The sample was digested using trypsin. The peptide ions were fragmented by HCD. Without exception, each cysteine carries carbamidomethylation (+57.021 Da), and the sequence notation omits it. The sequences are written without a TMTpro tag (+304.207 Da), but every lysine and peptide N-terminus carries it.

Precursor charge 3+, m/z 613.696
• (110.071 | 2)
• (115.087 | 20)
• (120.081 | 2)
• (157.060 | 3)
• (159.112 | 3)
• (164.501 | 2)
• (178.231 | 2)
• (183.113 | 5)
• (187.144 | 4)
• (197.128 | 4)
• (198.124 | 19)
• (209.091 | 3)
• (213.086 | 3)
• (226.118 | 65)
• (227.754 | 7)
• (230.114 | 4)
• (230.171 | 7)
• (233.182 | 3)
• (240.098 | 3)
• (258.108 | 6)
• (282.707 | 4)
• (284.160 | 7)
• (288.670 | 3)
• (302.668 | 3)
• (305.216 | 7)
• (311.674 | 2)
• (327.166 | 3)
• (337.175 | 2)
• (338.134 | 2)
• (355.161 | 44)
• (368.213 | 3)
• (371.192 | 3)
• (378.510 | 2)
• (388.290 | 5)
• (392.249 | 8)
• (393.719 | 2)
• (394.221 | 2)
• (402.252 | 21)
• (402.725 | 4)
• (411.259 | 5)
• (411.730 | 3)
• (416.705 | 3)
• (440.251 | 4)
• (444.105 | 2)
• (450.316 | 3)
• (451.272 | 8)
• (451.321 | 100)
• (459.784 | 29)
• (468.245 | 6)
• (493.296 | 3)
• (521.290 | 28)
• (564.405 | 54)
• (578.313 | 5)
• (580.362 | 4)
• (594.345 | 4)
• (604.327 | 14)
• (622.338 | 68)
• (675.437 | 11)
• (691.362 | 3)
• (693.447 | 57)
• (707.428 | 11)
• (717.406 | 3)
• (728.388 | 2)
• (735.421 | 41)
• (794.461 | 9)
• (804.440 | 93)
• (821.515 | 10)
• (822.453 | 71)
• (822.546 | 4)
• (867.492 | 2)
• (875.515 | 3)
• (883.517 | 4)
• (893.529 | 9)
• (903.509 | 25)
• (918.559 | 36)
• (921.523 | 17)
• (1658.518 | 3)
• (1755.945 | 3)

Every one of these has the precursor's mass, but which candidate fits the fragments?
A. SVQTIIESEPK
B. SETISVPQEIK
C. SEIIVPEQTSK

Best fit: B
Matching b and y ions: 2 for A, 14 for B and 3 for C.

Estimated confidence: 99%
Assigned peaks: int VP (197.128), int PQ-CO (198.124), int PQ (226.118), int QE-CO (230.114), int QE-H2O (240.098), int QE (258.108), y2++ (282.707), int SVP (284.160), intact tag (305.216), int PQE (355.161), int QEI (371.192), b1 (392.249), y4-H2O++ (402.252), y4++ (411.259), y5-NH3++ (451.272), y1 (451.321), y5++ (459.784), int PQEI (468.245), a2 (493.296), b2 (521.290), y2 (564.405), a3 (594.345), b3-H2O (604.327), b3 (622.338), y3-H2O (675.437), y3 (693.447), a4 (707.428), b4-H2O (717.406), b4 (735.421), a5 (794.461), b5-H2O (804.440), y4 (821.515), b5 (822.453), a6 (893.529), b6-H2O (903.509), y5 (918.559), b6 (921.523)